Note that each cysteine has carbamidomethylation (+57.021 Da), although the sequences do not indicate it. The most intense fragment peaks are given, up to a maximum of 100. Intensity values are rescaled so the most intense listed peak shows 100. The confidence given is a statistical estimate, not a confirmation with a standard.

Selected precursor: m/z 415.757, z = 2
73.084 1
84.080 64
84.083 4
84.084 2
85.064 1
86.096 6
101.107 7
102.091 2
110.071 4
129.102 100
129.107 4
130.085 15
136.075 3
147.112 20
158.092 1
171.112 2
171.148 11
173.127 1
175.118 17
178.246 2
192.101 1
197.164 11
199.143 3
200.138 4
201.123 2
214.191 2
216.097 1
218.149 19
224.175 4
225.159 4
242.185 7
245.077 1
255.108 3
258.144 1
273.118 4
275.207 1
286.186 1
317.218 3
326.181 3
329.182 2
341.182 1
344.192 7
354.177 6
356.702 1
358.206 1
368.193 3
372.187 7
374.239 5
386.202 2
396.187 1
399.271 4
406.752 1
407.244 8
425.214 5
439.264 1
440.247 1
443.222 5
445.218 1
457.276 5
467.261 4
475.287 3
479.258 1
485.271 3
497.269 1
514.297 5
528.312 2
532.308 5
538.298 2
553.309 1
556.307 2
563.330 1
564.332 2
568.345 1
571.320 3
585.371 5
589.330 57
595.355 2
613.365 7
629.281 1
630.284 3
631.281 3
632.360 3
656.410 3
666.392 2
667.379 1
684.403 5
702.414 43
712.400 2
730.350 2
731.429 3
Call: KLGGTGVAK
How sure: 99%
Runners-up: none close
Calculated monoisotopic mass: 829.5022 Da; Explained intensity: 73%; Cleavages seen: 8 of 8; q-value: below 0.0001; Measured neutral mass: 829.499 Da; Order taken from the database: none
Fragment assignments:
  84.080 imm. K-NH3
  86.096 imm. L/I
  101.107 a1
  129.102 y1-H2O
  130.085 y1-NH3
  147.112 y1
  171.112 internal LG
  200.138 y2-H2O
  201.123 y2-NH3
  214.191 a2
  216.097 internal GGT
  218.149 y2
  224.175 b2-H2O
  225.159 b2-NH3
  242.185 b2
  258.144 y6-NH3^2+
  273.118 internal GGTG
  317.218 y3
  329.182 internal LGGT
  374.239 y4
  406.752 precursor-H2O^2+
  407.244 precursor-NH3^2+
  439.264 b5-H2O
  440.247 b5-NH3
  457.276 b5
  475.287 y5
  497.269 b6-NH3
  514.297 b6
  532.308 y6
  571.320 y7-H2O
  585.371 a7
  589.330 y7
  595.355 b7-H2O
  613.365 b7
  656.410 a8
  666.392 b8-H2O
  667.379 b8-NH3
  684.403 b8
  702.414 y8

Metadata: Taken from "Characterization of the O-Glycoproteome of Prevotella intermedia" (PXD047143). The sample was obtained from Prevotella intermedia ATCC 25611 = DSM 20706. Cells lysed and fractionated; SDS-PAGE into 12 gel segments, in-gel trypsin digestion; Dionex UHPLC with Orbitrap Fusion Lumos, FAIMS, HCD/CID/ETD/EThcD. Sample conditions: strain: ATCC 25611. Protease for the digest: trypsin. The experiment used Orbitrap Fusion Lumos as its mass spectrometer.